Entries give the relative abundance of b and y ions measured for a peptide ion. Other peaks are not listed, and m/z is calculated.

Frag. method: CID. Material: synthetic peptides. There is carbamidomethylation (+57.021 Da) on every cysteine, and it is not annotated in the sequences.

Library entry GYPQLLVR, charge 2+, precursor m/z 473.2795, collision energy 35
175.119 1 y1
221.092 4 b2
274.187 4 y2
318.145 1 b3
363.237 100 y6²⁺
387.271 2 y3
444.769 1 y7²⁺
446.203 1 b4
500.355 1 y4
559.287 2 b5
628.414 1 y5
672.372 4 b6
725.467 15 y6
771.440 3 b7

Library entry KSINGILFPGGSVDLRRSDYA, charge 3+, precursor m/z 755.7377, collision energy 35
216.134 1 b2
253.118 3 y2
306.143 1 y5²⁺
307.187 1 b6²⁺
329.218 3 b3
368.145 2 y3
384.193 4 y6²⁺
437.263 4 b8²⁺
440.735 26 y7²⁺
443.261 9 b4
455.177 4 y4
498.249 5 y8²⁺
500.283 4 b5
514.300 22 b10²⁺
547.783 4 y9²⁺
586.327 3 b12²⁺
591.299 6 y10²⁺
611.278 20 y5
613.367 9 b6
648.321 15 y12²⁺
693.375 12 b14²⁺
696.847 30 y13²⁺
726.451 40 b7
749.917 1 b15²⁺
767.379 4 y6
770.381 14 y14²⁺
826.923 84 y15²⁺
827.967 14 b16²⁺
873.519 12 b8
880.464 51 y7
883.465 19 y16²⁺
911.976 54 y17²⁺
949.534 2 b18²⁺
968.997 26 y18²⁺
970.572 55 b9
995.490 7 y8
1025.539 50 y19²⁺
1027.594 7 b10
1069.055 100 y20²⁺
1084.615 4 b11
1088.579 1 b20²⁺
1094.559 1 y9
1171.647 1 b12
1181.591 3 y10
1238.612 1 y11
1270.715 1 b13
1295.634 1 y12
1385.742 6 b14
1392.687 1 y13
1498.826 1 b15

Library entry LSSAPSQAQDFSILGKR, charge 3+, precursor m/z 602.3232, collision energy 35
175.119 1 y1
201.123 4 b2
288.155 1 b3
303.214 1 y2
337.221 1 y6²⁺
359.193 3 b4
360.235 1 y3
410.756 1 y7²⁺
456.245 1 b5
468.269 1 y8²⁺
473.319 1 y4
532.298 1 y9²⁺
567.817 3 y10²⁺
586.404 1 y5
631.846 1 y11²⁺
671.336 1 b7
673.436 1 y6
675.362 4 y12²⁺
723.889 100 y13²⁺
742.373 1 b8
759.407 7 y14²⁺
802.923 86 y15²⁺
815.925 1 b16²⁺
820.504 2 y7
846.439 19 y16²⁺
870.432 1 b9
935.531 1 y8
985.458 1 b10
1063.589 1 y9
1219.559 1 b12
1446.770 1 y13

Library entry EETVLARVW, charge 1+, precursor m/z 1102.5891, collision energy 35
360.140 1 b3
459.209 3 b4
460.267 4 y3
531.304 6 y4
572.293 3 b5
643.330 5 b6
644.388 4 y5
743.456 7 y6
799.431 90 b7
844.504 100 y7
898.499 41 b8
973.547 58 y8

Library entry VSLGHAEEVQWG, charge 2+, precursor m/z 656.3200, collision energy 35
187.108 1 b2
262.119 21 y2
283.158 1 b6²⁺
300.192 1 b3
357.213 1 b4
390.177 9 y3
412.201 1 b8²⁺
461.735 1 b9²⁺
478.217 1 y8²⁺
489.246 4 y4
494.272 2 b5
525.764 11 b10²⁺
563.270 4 y10²⁺
565.309 2 b6
606.786 1 y11²⁺
618.804 97 b11²⁺
694.352 6 b7
747.331 1 y6
818.368 1 y7
823.394 14 b8
922.463 39 b9
955.427 1 y8
1012.448 1 y9
1050.521 100 b10
1125.532 1 y10
1212.564 1 y11

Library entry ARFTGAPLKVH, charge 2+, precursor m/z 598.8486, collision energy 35
228.146 8 b2
255.145 20 y2
267.145 2 b5²⁺
297.192 4 y5²⁺
332.711 1 y6²⁺
351.190 4 b7²⁺
361.221 1 y7²⁺
375.214 1 b3
383.240 9 y3
471.780 5 b9²⁺
476.262 7 b4
485.279 11 y9²⁺
496.324 4 y4
521.314 84 b10²⁺
533.283 15 b5
563.330 20 y10²⁺
593.377 4 y5
604.320 10 b6
664.414 2 y6
701.373 3 b7
721.436 2 y7
814.457 34 b8
822.483 2 y8
942.552 66 b9
969.552 8 y9
1041.620 100 b10